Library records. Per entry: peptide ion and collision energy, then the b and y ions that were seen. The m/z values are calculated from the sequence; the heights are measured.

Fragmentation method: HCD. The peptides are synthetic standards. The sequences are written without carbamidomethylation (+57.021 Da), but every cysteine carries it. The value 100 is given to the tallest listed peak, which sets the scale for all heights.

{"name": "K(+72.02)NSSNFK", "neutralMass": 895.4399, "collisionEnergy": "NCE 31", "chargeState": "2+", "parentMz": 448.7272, "peaks": [[147.113,43,"y1"],[294.181,28,"y2"],[315.166,40,"b2"],[375.674,1,"b6^2"],[402.198,11,"b3"],[408.224,19,"y3"],[489.230,3,"b4"],[495.256,18,"y4"],[582.288,100,"y5"],[603.273,5,"b5"],[696.331,97,"y6"],[750.342,4,"b6"]]}

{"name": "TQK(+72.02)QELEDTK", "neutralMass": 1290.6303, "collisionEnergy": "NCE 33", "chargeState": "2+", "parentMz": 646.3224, "peaks": [[147.113,22,"y1"],[230.114,45,"b2"],[248.160,51,"y2"],[363.187,21,"y3"],[430.230,22,"b3"],[492.230,23,"y4"],[531.769,7,"y8^2"],[558.288,4,"b4"],[595.799,3,"y9^2"],[605.314,28,"y5"],[687.331,3,"b5"],[734.357,39,"y6"],[800.415,2,"b6"],[862.415,40,"y7"],[1062.531,100,"y8"],[1145.532,1,"b9"],[1190.590,2,"y9"]]}

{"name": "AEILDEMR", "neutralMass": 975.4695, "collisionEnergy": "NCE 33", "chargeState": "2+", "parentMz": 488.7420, "peaks": [[175.119,20,"y1"],[201.087,68,"b2"],[306.159,32,"y2"],[314.171,10,"b3"],[332.160,1,"y5^2"],[435.202,36,"y3"],[550.229,66,"y4"],[663.313,100,"y5"],[776.397,76,"y6"],[905.440,4,"y7"]]}

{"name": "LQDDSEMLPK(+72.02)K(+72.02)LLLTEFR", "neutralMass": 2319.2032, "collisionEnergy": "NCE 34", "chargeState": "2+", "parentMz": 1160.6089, "peaks": [[175.119,25,"y1"],[242.150,18,"b2"],[322.187,13,"y2"],[552.278,14,"y4"],[665.362,13,"y5"],[778.446,10,"y6"],[891.530,9,"y7"],[1091.646,8,"y8"],[1388.815,100,"y10"],[1501.899,15,"y11"],[1632.939,8,"y12"]]}